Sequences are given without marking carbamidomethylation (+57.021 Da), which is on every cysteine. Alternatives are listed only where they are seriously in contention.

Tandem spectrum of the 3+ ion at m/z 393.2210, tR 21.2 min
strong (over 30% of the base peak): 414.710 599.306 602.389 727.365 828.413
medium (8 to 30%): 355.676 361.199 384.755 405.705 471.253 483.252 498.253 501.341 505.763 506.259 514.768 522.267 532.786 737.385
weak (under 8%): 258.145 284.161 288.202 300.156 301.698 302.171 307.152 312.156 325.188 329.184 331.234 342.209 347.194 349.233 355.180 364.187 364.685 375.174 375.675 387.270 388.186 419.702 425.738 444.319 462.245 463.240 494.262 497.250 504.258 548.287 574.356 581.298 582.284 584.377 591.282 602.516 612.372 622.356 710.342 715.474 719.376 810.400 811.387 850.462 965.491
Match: LVDIDKFAEK
Assignment confidence: 90%
Lower-ranked matches: none
Modifications: none
Elemental formula: C54H88N12O17
Error: +1.8 ppm
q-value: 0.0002
Taxon: Myxococcus xanthus
Cleavage: one end was not made by the enzyme
Order not shown by the fragments: A8-K10
Peak identities:
m/z 258.145: y2-H2O
m/z 284.161: y7(3+)
m/z 329.184: y3-H2O
m/z 347.194: y3
m/z 425.738: y7(2+)
m/z 483.252: y8(2+)
m/z 494.262: y4
m/z 532.786: y9(2+)
m/z 622.356: y5
m/z 719.376: y6-H2O
m/z 737.385: y6
m/z 850.462: y7
m/z 965.491: y8

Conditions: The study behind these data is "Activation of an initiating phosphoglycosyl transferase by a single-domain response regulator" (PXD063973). Species sampled: Myxococcus xanthus DK 1622. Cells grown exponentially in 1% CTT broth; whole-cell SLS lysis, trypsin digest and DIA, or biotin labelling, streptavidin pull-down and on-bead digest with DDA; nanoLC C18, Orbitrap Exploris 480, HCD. The sample: strain: DK1622 background; material: cells. Proteolysis: trypsin. Fragmentation was carried out by HCD, with Orbitrap Exploris 480 as the instrument.